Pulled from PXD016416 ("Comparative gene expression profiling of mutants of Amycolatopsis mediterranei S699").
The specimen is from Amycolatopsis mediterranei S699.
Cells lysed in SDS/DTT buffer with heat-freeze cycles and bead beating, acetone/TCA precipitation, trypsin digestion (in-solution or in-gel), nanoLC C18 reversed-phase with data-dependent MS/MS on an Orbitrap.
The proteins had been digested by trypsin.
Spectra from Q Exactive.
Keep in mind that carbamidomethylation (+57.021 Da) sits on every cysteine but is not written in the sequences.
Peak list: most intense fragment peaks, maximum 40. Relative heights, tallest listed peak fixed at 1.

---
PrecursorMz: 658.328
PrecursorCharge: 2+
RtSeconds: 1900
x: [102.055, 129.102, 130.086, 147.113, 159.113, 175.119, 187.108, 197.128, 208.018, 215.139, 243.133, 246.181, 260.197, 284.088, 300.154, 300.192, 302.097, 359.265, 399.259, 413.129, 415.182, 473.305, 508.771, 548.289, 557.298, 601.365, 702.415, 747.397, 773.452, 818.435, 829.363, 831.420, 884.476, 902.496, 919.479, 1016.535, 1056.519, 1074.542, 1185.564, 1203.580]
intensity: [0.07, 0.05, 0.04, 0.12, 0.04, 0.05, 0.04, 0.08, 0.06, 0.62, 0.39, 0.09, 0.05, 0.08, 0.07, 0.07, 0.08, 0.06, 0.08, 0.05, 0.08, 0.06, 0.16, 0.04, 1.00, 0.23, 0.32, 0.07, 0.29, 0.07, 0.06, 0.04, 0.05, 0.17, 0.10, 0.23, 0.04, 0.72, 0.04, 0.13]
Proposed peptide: SDPPTASEIATAR (confidence 99%)
PTMs: none | Molecular formula: C54H90N16O22 | Monoisotopic mass: 1314.6416 Da | Backbone bonds with an ion: 6 of 12 | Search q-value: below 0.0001 | Protein's organism: Amycolatopsis mediterranei | Stretches of unproven order: S1-D2, S7-A12
Assigned peaks: 102.055 [imm. E]; 175.119 [y1]; 508.771 [y10²⁺]; 548.289 [y11-H2O²⁺]; 557.298 [y11²⁺]; 747.397 [y7]; 818.435 [y8]; 919.479 [y9]; 1016.535 [y10]
Another precursor seems to contribute: LEGDEATGANIVK/2 at m/z 658.84, with 147.113 [y1]; 243.133 [b2]; 246.181 [y2]; 300.154 [b3]; 359.265 [y3]; 415.182 [b4]; 473.305 [y4]; 601.365 [y6]; 702.415 [y7]; 773.452 [y8]; 902.496 [y9]; 1074.542 [y11]; 1203.580 [y12]